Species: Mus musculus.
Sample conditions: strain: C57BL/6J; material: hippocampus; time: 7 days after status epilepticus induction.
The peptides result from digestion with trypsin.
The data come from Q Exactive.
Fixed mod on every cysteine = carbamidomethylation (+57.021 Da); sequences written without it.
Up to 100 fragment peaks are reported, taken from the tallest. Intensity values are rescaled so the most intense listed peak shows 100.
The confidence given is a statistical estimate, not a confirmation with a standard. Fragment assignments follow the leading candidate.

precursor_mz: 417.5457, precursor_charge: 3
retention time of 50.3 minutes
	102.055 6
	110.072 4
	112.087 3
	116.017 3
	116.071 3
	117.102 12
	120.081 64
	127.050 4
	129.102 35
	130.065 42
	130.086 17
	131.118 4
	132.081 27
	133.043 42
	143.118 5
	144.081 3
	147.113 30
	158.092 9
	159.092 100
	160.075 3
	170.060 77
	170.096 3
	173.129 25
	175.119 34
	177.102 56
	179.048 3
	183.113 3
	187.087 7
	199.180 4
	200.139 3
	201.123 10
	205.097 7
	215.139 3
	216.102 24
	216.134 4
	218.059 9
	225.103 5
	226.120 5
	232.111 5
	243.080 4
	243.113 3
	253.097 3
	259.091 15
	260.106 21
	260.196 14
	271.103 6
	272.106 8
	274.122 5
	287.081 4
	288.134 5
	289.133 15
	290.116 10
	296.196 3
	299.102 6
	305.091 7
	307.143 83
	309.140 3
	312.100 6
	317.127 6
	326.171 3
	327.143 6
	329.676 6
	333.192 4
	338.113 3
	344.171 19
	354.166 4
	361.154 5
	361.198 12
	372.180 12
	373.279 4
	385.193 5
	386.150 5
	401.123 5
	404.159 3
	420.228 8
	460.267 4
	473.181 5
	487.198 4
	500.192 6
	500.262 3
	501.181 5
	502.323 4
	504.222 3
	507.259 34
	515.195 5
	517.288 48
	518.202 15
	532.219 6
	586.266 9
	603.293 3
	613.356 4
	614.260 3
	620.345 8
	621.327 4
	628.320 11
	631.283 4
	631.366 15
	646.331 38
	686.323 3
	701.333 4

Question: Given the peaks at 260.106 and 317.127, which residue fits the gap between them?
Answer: The gap amounts to 57.021; the matching residue is glycine (G) at residue mass 57.021.

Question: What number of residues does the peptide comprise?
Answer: A total of 11 residues.

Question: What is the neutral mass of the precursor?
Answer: M = (m/z − 1.00728) × 3 = 1249.615 Da.

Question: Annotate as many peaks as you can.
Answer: y1 147.113, y2 307.143, y3 420.228, y4 507.259, y5 620.345, b2 260.106, b3 317.127, b4 404.159, b5 518.202, b6 631.283, y1-H2O 129.102, y1-NH3 130.086, y2-NH3 290.116, b4-H2O 386.150, b5-H2O 500.192, b5-NH3 501.181, b6-NH3 614.260, a2 232.111, a3 289.133, a6 603.293, internal CGS-H2O 287.081, internal CGS 305.091, internal SIC 361.154, imm. C(cam) 133.043

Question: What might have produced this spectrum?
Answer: VCGSNLLSICK
Probability correct: 99%
Not ruled out: none